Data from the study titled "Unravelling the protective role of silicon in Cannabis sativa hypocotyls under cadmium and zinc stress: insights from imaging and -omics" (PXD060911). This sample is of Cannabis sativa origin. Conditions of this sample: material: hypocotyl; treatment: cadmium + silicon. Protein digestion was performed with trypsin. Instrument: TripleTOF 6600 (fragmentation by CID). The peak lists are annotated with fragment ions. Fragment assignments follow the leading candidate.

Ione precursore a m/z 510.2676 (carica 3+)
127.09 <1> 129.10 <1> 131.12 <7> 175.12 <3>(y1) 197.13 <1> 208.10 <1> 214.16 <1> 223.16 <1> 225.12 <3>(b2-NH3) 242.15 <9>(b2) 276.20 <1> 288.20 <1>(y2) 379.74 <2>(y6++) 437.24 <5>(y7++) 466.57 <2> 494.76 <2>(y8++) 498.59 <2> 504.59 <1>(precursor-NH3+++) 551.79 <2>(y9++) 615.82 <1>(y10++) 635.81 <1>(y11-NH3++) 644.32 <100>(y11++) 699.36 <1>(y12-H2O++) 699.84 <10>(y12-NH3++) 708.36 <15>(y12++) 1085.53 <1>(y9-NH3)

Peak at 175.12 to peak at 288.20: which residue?
gap=113.08; residue=leucine or isoleucine (L/I); residue mass=113.08

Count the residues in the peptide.
13 residues long.

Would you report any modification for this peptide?
No, there is none to report.

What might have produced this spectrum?
#1 LQGQNDDRNSIIR	99%

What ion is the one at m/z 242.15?
Ion b2 is the peak at m/z 242.15: the first 2 residues (LQ), charge 1+.

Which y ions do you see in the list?
y1, y2, y6, y7, y8, y9, y10, y11 and y12.